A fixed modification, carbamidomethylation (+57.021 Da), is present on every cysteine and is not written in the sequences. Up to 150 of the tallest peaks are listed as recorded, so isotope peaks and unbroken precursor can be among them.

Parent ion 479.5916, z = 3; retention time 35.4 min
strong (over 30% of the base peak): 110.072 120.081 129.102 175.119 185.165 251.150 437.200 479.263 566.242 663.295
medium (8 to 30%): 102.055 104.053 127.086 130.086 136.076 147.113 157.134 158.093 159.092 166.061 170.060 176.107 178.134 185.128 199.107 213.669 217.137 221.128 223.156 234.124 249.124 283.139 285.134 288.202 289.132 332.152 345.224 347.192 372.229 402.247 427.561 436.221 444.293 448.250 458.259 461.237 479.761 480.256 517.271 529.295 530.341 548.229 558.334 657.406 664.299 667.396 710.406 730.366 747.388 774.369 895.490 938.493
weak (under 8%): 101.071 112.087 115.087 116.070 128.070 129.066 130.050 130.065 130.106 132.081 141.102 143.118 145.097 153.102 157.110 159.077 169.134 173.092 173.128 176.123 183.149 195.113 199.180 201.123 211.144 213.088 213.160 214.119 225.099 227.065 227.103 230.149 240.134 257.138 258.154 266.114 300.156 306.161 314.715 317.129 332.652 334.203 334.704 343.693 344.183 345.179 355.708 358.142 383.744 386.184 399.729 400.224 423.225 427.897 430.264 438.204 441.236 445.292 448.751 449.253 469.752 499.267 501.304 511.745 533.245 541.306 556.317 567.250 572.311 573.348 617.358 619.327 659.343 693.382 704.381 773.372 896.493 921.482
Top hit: LHFTPMHK[+43.0058]NLR (90%)
Modified residues: carbamylation on K8
Explained intensity: 26%
Bonds covered: 7 of 10
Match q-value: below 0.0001
Observed mass: 1435.753 Da
Order taken from the database: L1-H2, F3-T4, P5-M6
Explained peaks: y_1 = 175.119 | y_2 = 288.202 | y_3 = 402.247 | y_4 = 573.348 | y_5 = 710.406 | y_5++ = 355.708 | y_7 = 938.493 | y_7++ = 469.752 | b_2 = 251.150 | b_4 = 499.267 | y_1-H2O = 157.110 | y_1-NH3 = 158.093 | y_4-NH3 = 556.317 | y_5-NH3 = 693.382 | y_5-NH3++ = 347.192 | y_7-NH3 = 921.482 | y_7-NH3++ = 461.237 | a_2 = 223.156 | int. HFT = 386.184 | imm. M = 104.053 | imm. H = 110.072 | imm. R-NH3 = 112.087 | imm. F = 120.081 | y_1 isotope = 176.123

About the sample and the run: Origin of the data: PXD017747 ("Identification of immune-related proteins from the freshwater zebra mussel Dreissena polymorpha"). Organism of origin: Dreissena polymorpha. The proteins were cleaved with trypsin. For these measurements the instrument was Q Exactive HF.